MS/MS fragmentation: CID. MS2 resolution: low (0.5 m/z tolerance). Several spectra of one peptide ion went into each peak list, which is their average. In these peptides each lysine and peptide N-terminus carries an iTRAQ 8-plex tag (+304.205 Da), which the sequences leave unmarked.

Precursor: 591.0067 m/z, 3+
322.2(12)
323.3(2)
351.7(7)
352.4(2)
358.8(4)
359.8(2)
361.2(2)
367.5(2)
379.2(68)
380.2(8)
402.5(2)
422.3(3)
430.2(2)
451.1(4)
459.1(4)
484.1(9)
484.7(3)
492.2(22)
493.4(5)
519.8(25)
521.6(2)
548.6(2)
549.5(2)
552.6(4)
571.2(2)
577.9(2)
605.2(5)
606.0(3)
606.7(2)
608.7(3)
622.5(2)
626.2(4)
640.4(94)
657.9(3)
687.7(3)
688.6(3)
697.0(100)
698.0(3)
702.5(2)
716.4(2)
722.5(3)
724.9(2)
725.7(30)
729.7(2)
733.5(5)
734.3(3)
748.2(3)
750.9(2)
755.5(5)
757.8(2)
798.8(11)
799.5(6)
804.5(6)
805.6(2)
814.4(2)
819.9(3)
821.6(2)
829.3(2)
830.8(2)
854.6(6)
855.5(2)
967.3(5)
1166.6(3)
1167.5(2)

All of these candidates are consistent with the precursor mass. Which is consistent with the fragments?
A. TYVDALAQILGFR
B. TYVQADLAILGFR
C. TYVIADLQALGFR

Option A, TYVDALAQILGFR. Per candidate, the matched b and y ions number 13 for A, 6 for B and 7 for C.

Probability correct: 0.99
Assignments:
ion	m/z
y2	322.2
y3	379.2
y3 isotope	380.2
b6²⁺	484.1
y4	492.2
y4 isotope	493.4
b7²⁺	519.8
y10²⁺	552.6
y5	605.2
a3 or b9²⁺	640.4
b10²⁺	697.0
b11²⁺	725.7
y6	733.5
y6 isotope	734.3
b12²⁺	798.8
y7	804.5
y7 isotope	805.6
b5	854.6
b5 isotope	855.5
b8	1166.6
b8 isotope	1167.5